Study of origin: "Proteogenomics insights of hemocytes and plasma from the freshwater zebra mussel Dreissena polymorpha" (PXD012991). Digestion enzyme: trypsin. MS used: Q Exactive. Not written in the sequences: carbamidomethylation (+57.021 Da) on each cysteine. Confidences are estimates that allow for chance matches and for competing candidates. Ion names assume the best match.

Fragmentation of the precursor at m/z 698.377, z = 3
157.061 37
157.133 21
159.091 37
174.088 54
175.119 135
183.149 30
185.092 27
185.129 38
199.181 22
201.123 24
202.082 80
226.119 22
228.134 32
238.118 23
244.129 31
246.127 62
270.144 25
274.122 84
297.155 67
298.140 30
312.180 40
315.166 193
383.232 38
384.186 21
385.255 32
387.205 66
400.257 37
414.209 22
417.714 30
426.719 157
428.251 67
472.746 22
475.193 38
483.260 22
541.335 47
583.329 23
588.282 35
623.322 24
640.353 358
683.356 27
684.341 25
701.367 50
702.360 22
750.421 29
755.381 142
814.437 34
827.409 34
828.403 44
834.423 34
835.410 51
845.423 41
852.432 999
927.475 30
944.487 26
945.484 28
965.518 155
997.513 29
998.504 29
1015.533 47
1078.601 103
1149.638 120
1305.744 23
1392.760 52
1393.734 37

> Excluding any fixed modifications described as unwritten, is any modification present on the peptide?
Nope.

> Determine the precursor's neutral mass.
It is 2092.109 Da, since (m/z − 1.00728) × 3 gives that value.

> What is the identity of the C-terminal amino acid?
Arginine, i.e. R.

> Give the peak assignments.
175.119: y1
312.180: y2
583.329: y5
640.353: y6
755.381: y7
852.432: y8
426.719: y8²⁺
965.518: y9
483.260: y9²⁺
1078.601: y10
1149.638: y11
1392.760: y14
202.082: b2
315.166: b3
475.193: b4
588.282: b5
701.367: b6
845.423: b8
944.487: b9
1015.533: b10
623.322: y6-NH3
834.423: y8-H2O
835.410: y8-NH3
417.714: y8-H2O²⁺
297.155: b3-H2O
298.140: b3-NH3
683.356: b6-H2O
684.341: b6-NH3
827.409: b8-H2O
997.513: b10-H2O
998.504: b10-NH3
174.088: a2
157.133: internal AL-CO
185.129: internal AL
201.123: internal SL
226.119: internal SGV-H2O
228.134: internal GVA
244.129: internal SGV
246.127: internal LC-CO
274.122: internal LC
387.205: internal LCL
945.484: b9 13C

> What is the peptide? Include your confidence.
NSLCLISGVALLPDGGTIHR
Probability correct: 0.99
Not ruled out: nothing close

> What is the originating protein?
Caspase-8 (DPMN_182807, A0A9D4DGD4), residues 477 to 496.